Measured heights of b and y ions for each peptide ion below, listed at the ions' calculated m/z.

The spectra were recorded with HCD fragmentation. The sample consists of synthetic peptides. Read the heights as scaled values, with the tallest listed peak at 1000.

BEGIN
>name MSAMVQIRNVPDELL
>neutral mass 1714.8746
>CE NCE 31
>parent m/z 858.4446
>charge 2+
132.102 | 90 [y1+] / 219.080 | 140 [b2+] / 245.186 | 240 [y2+] / 290.117 | 650 [b3+] / 374.229 | 40 [y3+] / 421.157 | 220 [b4+]
459.238 | 20 [b8++] / 516.260 | 70 [b9++] / 520.226 | 90 [b5+] / 565.794 | 90 [b10++] / 586.308 | 670 [y5+] / 614.320 | 30 [b11++]
648.284 | 60 [b6+] / 671.834 | 20 [b12++] / 685.377 | 40 [y6+] / 736.355 | 60 [b13++] / 761.368 | 30 [b7+] / 792.897 | 20 [b14++]
917.470 | 110 [b8+] / 955.521 | 260 [y8+] / 1031.512 | 220 [b9+] / 1068.605 | 180 [y9+] / 1130.581 | 1000 [b10+] / 1196.663 | 330 [y10+]
1295.732 | 210 [y11+] / 1342.661 | 110 [b12+] / 1426.772 | 70 [y12+] / 1471.703 | 200 [b13+] / 1497.809 | 20 [y13+] / 1584.841 | 30 [y14+]
END

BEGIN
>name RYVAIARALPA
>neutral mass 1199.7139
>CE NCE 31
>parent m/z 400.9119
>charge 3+
187.108 | 790 [y2+] / 320.172 | 80 [b2+] / 415.753 | 1000 [b7++] / 419.240 | 240 [b3+] / 451.272 | 850 [b8++] / 490.277 | 320 [b4+]
507.814 | 910 [b9++] / 527.330 | 40 [y5+] / 598.367 | 200 [y6+] / 603.361 | 50 [b5+] / 674.398 | 40 [b6+] / 711.451 | 60 [y7+]
782.488 | 20 [y8+] / 901.537 | 30 [b8+]
END

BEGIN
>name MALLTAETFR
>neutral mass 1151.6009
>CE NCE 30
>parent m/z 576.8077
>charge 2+
175.119 | 30 [y1+] / 203.085 | 520 [b2+] / 316.169 | 450 [b3+] / 423.235 | 60 [y3+] / 552.278 | 110 [y4+] / 623.315 | 290 [y5+]
724.362 | 1000 [y6+] / 837.446 | 600 [y7+] / 950.531 | 340 [y8+] / 1021.568 | 150 [y9+]
END

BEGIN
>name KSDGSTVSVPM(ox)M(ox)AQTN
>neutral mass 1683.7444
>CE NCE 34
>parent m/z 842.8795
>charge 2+
133.061 | 180 [y1+] / 234.108 | 230 [y2+] / 331.161 | 80 [b3+] / 362.167 | 60 [y3+] / 388.183 | 30 [b4+] / 433.204 | 30 [y4+]
475.215 | 100 [b5+] / 479.746 | 70 [b10++] / 553.263 | 50 [b11++] / 576.262 | 100 [b6+] / 580.240 | 80 [y5+] / 675.331 | 390 [b7+]
726.329 | 80 [b14++] / 762.363 | 230 [b8+] / 824.328 | 630 [y7+] / 861.431 | 1000 [b9+] / 1105.519 | 40 [b11+]
END

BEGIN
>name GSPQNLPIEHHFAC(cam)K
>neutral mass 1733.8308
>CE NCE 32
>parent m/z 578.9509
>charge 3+
145.061 | 87 [b2+] / 147.113 | 130 [y1+] / 307.143 | 145 [y2+] / 331.658 | 116 [y5++] / 370.172 | 14 [b4+] / 378.181 | 130 [y3+]
400.187 | 174 [y6++] / 521.250 | 58 [y8++] / 525.249 | 522 [y4+] / 569.777 | 1000 [y9++] / 626.319 | 174 [y10++] / 662.308 | 203 [y5+]
683.340 | 348 [y11++] / 747.370 | 188 [y12++] / 795.896 | 159 [y13++] / 799.367 | 130 [y6+] / 928.409 | 145 [y7+] / 1041.493 | 43 [y8+]
1138.546 | 362 [y9+] / 1251.630 | 14 [y10+] / 1365.673 | 29 [y11+]
END